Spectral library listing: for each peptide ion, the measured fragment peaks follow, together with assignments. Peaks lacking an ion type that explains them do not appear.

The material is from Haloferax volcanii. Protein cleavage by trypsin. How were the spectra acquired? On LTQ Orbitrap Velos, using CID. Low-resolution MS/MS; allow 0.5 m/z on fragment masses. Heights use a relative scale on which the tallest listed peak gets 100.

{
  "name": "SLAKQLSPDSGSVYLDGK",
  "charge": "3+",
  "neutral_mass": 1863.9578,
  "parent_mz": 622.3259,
  "peak_mz": [364.8,528.5,560.5,569.5,586.5,595.2,596.2,636.3,641.4,694.4,700.5,710.5,728.5,729.5,781.6,797.8,831.8,833.0,838.6,1137.8],
  "int": [7,6,50,100,11,43,13,15,15,12,21,10,69,23,17,14,13,44,12,8],
  "annotation": ["b7(2+)","b5","y11-H2O(2+)","y11(2+)","b12(2+)","y5","y5 isotope","b13(2+)","b6","y6","a7","b7-H2O","b7","b7 isotope","y7","y15(2+)","b16(2+)","y16(2+)","y8","y11"]
}
Posterior probability: 99%

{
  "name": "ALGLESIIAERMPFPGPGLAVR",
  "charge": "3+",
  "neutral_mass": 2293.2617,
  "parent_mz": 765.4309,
  "peak_mz": [383.9,506.0,553.5,577.7,612.5,613.5,643.1,649.7,656.5,666.5,667.5,669.5,684.5,714.2,779.6,797.6,806.3,850.7,862.9,868.6,906.4,913.7,914.6,970.9,997.7,1010.7,1011.7,1056.0,1141.7,1142.8,1153.9,1154.8,1284.9,1285.9,1529.0,1530.0],
  "int": [13,14,2,22,7,3,4,25,3,7,3,5,5,40,3,5,100,3,18,4,45,5,3,43,3,26,16,32,4,3,4,3,10,8,5,5],
  "annotation": ["y8(2+)","y10(2+)","b6-H2O","b11(2+)","y6","y6 isotope","b12(2+)","y12(2+)","a7","b7-H2O","b7-H2O isotope","y7","b7","y13(2+)","b8-H2O","b8","y15(2+)","b9-H2O","y16(2+)","b9","y17(2+)","y9","y9 isotope","y18(2+)","b10","y10","y10 isotope","y20(2+)","y11","y11 isotope","b11","b11 isotope","b12","b12 isotope","b14","b14 isotope"]
}
Posterior probability: 99%